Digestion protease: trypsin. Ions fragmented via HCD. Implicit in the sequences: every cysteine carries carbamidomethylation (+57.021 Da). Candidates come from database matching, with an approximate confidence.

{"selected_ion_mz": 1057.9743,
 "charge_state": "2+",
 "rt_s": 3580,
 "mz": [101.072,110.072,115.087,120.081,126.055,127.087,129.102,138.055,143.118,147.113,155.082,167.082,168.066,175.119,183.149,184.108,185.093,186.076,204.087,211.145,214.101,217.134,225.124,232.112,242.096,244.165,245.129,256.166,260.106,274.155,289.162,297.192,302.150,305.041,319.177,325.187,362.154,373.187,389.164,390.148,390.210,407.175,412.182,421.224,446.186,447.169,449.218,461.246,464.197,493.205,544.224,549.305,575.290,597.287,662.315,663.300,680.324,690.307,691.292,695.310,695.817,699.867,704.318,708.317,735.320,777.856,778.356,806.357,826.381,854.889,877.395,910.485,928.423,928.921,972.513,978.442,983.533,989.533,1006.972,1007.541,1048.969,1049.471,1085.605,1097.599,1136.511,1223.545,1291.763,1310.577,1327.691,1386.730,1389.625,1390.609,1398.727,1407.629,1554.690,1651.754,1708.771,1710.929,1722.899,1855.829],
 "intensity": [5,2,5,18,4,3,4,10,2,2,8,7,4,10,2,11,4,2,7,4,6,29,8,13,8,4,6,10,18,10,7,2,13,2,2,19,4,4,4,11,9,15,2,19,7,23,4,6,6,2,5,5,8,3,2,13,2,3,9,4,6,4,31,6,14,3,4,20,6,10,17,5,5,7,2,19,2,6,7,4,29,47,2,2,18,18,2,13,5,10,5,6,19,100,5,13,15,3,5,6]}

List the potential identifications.
QMFGPFPSSSATAACNATNR
Reliability: 99%
Close rivals: n/a

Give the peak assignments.
101.072 -> a1 | 120.081 -> imm. F | 127.087 -> GP-CO internal | 155.082 -> GP internal | 167.082 -> PS-H2O internal | 175.119 -> y1 | 185.093 -> PS internal | 217.134 -> PF-CO internal | 232.112 -> a2 | 242.096 -> b2-H2O | 245.129 -> PF internal | 260.106 -> b2 | 289.162 -> y2 | 302.150 -> FGP internal | 373.187 -> y3-NH3 | 389.164 -> b3-H2O | 390.148 -> b3-NH3 | 390.210 -> y3 | 407.175 -> b3 | 446.186 -> b4-H2O | 447.169 -> b4-NH3 | 449.218 -> FGPF internal | 461.246 -> y4 | 464.197 -> b4 | 544.224 -> b5-NH3 | 575.290 -> y5 | 680.324 -> a6 | 690.307 -> b6-H2O | 691.292 -> b6-NH3 | 695.310 -> y14-H2O 2+ | 695.817 -> y14-H2O 2+ 13C | 704.318 -> y14 2+ | 708.317 -> b6 | 735.320 -> y6 | 777.856 -> y15 2+ | 778.356 -> y15 2+ 13C | 806.357 -> y7 | 826.381 -> y16 2+ | 854.889 -> y17 2+ | 877.395 -> y8 | 928.423 -> y18 2+ | 928.921 -> y18 2+ 13C | 978.442 -> y9 | 1048.969 -> parent-H2O 2+ | 1049.471 -> y10 | 1136.511 -> y11 | 1223.545 -> y12 | 1310.577 -> y13 | 1389.625 -> y14-H2O | 1390.609 -> y14-NH3 | 1407.629 -> y14 | 1554.690 -> y15 | 1651.754 -> y16 | 1708.771 -> y17 | 1855.829 -> y18